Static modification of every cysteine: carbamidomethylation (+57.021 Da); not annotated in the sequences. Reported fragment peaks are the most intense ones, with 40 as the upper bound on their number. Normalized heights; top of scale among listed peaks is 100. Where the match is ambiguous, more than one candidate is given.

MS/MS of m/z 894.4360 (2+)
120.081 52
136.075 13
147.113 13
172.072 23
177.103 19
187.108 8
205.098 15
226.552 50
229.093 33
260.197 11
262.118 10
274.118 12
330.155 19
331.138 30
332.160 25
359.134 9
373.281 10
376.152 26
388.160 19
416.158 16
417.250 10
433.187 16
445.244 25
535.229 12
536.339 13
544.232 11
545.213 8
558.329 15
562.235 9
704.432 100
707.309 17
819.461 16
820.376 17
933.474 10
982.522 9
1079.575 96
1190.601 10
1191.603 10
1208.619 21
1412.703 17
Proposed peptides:
1) GNGFGFEPYDPAYLLK [0.99]
Modifications: none
Monoisotopic mass: 1786.8566 Da
Explained intensity: 74%
Bond coverage: 13 of 15
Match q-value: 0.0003
Protein's organism: Fervidobacterium changbaicum
Termini: one end was not made by the enzyme
Explained peaks: 704.432 (y6); 1079.575 (y9); 120.081 (F immonium); 229.093 (b3); 376.152 (PYD internal); 445.244 (PAYL internal); 332.160 (PAY internal); 172.072 (b2); 1208.619 (y10); 177.103 (GF-28 internal); 1412.703 (y12); 416.158 (b5-17); 819.461 (y7); 433.187 (b5); 205.098 (GF internal); 558.329 (PAYLL internal); 147.113 (y1); 136.075 (Y immonium); 536.339 (y4); 260.197 (y2); 1191.603 (y10-17); 262.118 (GFG internal); 373.281 (y3); 1190.601 (y10-18); 982.522 (y8); 359.134 (b4-17); 562.235 (b6-18)

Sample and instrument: The origin of the sample is Fervidobacterium changbaicum. The sample: strain: CBS-1; genome: CP026721. Peptides were produced with trypsin as the protease. For these measurements the instrument was Orbitrap Exploris 480.